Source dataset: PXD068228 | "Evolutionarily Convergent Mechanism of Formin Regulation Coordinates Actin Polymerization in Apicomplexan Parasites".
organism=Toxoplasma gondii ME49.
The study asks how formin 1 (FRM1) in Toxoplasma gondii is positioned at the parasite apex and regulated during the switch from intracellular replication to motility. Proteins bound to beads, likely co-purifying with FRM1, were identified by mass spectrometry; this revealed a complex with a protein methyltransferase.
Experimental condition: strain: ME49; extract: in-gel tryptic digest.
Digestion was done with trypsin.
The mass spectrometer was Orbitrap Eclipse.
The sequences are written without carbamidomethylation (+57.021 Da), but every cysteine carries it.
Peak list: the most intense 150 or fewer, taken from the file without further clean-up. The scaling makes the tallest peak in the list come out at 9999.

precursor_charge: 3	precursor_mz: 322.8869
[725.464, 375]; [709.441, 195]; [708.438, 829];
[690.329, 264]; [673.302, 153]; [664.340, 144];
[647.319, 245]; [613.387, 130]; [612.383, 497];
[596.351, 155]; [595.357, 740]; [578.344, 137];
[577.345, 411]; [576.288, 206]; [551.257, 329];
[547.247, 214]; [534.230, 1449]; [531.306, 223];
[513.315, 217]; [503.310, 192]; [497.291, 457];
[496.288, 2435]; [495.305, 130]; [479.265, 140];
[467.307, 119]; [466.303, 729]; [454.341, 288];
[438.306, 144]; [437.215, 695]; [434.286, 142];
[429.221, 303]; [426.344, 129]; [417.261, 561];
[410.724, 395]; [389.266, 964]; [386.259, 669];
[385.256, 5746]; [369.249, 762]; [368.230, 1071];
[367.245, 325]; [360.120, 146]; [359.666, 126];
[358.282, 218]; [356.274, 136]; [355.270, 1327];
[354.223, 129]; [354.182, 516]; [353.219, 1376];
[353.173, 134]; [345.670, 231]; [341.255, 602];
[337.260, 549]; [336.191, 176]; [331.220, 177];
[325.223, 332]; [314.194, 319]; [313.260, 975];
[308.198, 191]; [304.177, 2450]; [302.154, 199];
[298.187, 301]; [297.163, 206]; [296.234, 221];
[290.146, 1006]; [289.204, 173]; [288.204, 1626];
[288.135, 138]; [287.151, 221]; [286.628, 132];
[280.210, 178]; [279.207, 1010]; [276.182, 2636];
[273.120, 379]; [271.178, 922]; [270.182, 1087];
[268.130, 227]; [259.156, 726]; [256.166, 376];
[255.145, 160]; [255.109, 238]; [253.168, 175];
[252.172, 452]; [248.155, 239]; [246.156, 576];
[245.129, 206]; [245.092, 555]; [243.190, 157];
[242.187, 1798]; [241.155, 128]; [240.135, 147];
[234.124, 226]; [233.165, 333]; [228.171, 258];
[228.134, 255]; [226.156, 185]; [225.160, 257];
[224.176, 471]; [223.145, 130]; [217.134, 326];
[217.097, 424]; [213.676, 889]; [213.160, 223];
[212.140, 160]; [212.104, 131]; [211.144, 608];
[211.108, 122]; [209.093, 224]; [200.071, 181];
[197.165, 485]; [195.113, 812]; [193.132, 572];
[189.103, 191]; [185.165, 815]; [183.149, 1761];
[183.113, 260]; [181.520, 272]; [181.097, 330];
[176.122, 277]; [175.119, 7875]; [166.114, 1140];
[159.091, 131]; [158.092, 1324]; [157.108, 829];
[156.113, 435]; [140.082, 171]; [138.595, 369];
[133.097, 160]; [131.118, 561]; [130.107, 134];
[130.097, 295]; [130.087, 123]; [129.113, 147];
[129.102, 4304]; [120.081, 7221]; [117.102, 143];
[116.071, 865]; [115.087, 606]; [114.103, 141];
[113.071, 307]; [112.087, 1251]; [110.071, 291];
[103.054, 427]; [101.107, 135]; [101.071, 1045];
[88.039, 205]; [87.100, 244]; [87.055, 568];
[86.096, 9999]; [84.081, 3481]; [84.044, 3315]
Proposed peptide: LKLVQPLR
Match confidence: 0.98
PTMs: none; Formula: C45H83N13O10; Calculated mass: 965.6386 Da; Mass error: +0.3 ppm; Matched intensity: 48%; Bond coverage: 6 of 7; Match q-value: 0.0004
Annotated peaks:
| m/z | ion |
|---|---|
| 84.04 | imm(Q-NH3) |
| 84.08 | imm(K-NH3) |
| 86.10 | imm(L/I) |
| 87.10 | imm(L/I) M+1 |
| 101.07 | imm(Q) |
| 101.11 | imm(K) |
| 112.09 | imm(R-NH3) |
| 129.11 | imm(R) |
| 157.11 | y1-H2O |
| 158.09 | y1-NH3 |
| 175.12 | y1 |
| 176.12 | y1 M+1 |
| 193.13 | y3 2+ |
| 224.18 | b2-H2O |
| 225.16 | b2-NH3 |
| 242.19 | b2 |
| 243.19 | b2 M+1 |
| 271.18 | y2-NH3 |
| 288.20 | y2 |
| 331.22 | b6-H2O 2+ |
| 337.26 | b3-H2O |
| 341.26 | KLV internal |
| 355.27 | b3 |
| 356.27 | b3 M+1 |
| 367.25 | y3-H2O |
| 368.23 | y3-NH3 |
| 385.26 | y3 |
| 386.26 | y3 M+1 |
| 426.34 | a4 |
| 454.34 | b4 |
| 495.31 | y4-H2O |
| 496.29 | y4-NH3 |
| 497.29 | y4-NH3 M+1 |
| 513.32 | y4 |
| 595.36 | y5-NH3 |
| 612.38 | y5 |
| 613.39 | y5 M+1 |
| 708.44 | y6-NH3 |
| 709.44 | y6-NH3 M+1 |
| 725.46 | y6 |
Probable co-eluting peptide: RFLNFDR (3+, m/z 323.17): y2 290.15, b2 304.18, b3 417.26, y3 437.22, b4 531.31, y4 551.26, y5 664.34